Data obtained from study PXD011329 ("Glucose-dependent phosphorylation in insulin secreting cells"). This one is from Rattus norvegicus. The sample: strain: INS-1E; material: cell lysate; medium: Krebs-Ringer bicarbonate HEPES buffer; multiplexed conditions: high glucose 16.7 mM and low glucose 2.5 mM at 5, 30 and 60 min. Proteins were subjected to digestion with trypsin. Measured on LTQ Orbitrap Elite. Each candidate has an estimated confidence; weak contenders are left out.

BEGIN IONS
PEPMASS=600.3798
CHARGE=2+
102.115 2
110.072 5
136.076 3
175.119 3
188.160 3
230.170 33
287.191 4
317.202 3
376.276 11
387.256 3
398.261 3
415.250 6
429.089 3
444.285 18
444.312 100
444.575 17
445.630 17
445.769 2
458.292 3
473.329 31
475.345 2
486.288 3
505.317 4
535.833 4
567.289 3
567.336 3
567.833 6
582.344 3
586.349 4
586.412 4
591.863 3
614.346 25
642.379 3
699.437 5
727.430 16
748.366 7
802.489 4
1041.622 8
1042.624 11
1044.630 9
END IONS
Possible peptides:
1) (tmt)-GQAQIPK(tmt) | very strong, 99%
PTMs: a TMT 6/10/11-plex tag on the N-terminus and a TMT 6/10/11-plex tag on K7; Elemental formula: C48[13C]8H96N12[15N]2O14; Observed mass: 1198.745 Da; Residues the ladder does not order: none
Peak assignments: cleaved tag (230.170); b1+ (287.191); y1+ (376.276); a2+ (387.256); b2+ (415.250); a3+ (458.292); y2+ (473.329); b3+ (486.288); a4+ (586.349); y3+ (586.412); p-NH3++ (591.863); b4+ (614.346); a5+ (699.437); b5+ (727.430)